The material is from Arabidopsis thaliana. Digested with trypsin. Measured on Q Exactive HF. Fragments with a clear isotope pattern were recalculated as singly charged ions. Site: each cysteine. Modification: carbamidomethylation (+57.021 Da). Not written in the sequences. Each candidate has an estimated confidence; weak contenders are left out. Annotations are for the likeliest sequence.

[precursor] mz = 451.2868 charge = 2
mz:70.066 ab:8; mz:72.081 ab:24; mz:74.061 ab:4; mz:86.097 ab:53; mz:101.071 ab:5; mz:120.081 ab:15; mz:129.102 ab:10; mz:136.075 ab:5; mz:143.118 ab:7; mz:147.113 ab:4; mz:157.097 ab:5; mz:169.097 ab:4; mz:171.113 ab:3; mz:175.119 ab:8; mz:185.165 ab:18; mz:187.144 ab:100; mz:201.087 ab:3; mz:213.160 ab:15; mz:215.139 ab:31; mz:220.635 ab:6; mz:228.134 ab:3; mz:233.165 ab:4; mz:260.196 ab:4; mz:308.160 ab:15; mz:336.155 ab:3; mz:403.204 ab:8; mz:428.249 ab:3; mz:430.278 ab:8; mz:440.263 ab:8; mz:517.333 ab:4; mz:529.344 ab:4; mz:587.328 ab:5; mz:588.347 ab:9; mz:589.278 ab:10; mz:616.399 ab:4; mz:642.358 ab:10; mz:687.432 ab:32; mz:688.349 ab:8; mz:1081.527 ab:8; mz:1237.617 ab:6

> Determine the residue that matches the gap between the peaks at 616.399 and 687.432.
Difference 71.033, in line with alanine (A) (residue mass 71.037).

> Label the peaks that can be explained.
y1: 147.113
y2: 260.196
y5: 517.333
y6: 616.399
y7: 687.432
b2: 215.139
y1-H2O: 129.102
a1: 74.061
a2: 187.144
internal AV-CO: 143.118
internal GV: 157.097
internal AV: 171.113
internal VL-CO: 185.165
internal VL: 213.160
V immonium: 72.081
L/I immonium: 86.097

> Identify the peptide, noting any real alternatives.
{"TIAVTGVLK": "confident, 99%"}